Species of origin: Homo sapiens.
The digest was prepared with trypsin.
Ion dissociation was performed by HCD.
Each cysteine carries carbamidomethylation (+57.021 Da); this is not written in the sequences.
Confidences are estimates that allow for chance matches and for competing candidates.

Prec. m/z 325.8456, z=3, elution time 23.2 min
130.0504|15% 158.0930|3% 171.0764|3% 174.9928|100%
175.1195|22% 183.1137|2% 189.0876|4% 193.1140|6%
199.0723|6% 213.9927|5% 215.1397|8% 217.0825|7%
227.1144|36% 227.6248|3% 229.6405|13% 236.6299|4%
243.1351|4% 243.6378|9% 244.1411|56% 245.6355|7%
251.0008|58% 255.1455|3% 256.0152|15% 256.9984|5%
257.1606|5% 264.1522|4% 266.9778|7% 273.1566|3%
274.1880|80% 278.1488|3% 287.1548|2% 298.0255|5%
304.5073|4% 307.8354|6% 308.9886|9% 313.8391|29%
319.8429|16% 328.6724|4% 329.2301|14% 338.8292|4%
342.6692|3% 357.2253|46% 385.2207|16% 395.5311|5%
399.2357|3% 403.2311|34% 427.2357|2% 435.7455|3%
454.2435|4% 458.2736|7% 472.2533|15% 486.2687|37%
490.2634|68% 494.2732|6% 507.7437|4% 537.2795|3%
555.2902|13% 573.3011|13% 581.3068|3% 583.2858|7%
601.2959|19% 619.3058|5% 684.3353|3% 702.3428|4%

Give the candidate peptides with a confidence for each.
1. SRIESEVR [99%]

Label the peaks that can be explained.
* 158.0930 = y1-NH3
* 175.1195 = y1
* 189.0876 = int ES-CO
* 193.1140 = y3-H2O(2+)
* 199.0723 = int ES-H2O
* 215.1397 = int IE-CO
* 217.0825 = int ES
* 227.1144 = b2-NH3
* 236.6299 = y4-H2O(2+)
* 243.1351 = int IE
* 243.6378 = b4(2+)
* 244.1411 = b2
* 245.6355 = y4(2+)
* 257.1606 = y2-NH3
* 274.1880 = y2
* 278.1488 = b5-H2O(2+)
* 287.1548 = b5(2+)
* 319.8429 = precursor-H2O(3+)
* 329.2301 = a3
* 342.6692 = b6-H2O(2+)
* 357.2253 = b3
* 385.2207 = y3-H2O
* 399.2357 = int RIE
* 403.2311 = y3
* 435.7455 = y7-H2O(2+)
* 458.2736 = a4
* 472.2533 = y4-H2O
* 486.2687 = b4
* 490.2634 = y4
* 555.2902 = b5-H2O
* 573.3011 = b5
* 601.2959 = y5-H2O
* 619.3058 = y5
* 684.3353 = b6-H2O
* 702.3428 = b6

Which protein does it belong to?
Centromere/kinetochore protein zw10 homolog (ZW10, O43264), residues 75 to 82.

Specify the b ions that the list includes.
b2, b3, b4, b5 and b6.

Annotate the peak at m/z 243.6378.
That peak, m/z 243.6378, is b4(2+): the first 4 residues (SRIE), charge 2+.

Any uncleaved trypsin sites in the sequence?
1 missed: after R2.